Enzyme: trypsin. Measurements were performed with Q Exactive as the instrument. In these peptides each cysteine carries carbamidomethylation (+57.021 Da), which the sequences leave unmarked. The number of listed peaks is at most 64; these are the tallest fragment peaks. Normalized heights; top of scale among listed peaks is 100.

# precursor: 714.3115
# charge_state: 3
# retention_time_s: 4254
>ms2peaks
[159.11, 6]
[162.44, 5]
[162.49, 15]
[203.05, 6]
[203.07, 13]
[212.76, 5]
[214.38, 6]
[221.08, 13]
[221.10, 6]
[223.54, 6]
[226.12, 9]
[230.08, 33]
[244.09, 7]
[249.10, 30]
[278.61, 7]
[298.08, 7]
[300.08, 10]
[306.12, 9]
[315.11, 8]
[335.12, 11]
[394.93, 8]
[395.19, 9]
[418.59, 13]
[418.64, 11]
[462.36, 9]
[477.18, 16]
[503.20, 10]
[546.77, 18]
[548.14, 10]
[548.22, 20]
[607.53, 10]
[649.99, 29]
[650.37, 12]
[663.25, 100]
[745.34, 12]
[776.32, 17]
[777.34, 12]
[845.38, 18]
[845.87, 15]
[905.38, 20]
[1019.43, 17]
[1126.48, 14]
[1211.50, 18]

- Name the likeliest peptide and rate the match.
  [-17.0265]-QHGGNADLENKVENMSVNDS
Confidence: near certain
Runners-up: -

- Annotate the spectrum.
  203.07 is y2-H2O+ | 221.08 is y2+ | 221.10 is a2+ | 230.08 is int ND | 244.09 is int EN | 249.10 is b2+ | 306.12 is b3+ | 335.12 is y3+ | 477.18 is b5+ | 548.22 is b6+ | 663.25 is b7+ | 745.34 is b14++ | 776.32 is b8+ | 845.38 is b16-H2O++ | 845.87 is b16-NH3++ | 905.38 is b9+ | 1019.43 is b10+

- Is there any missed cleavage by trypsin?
  1, C-terminal to K11.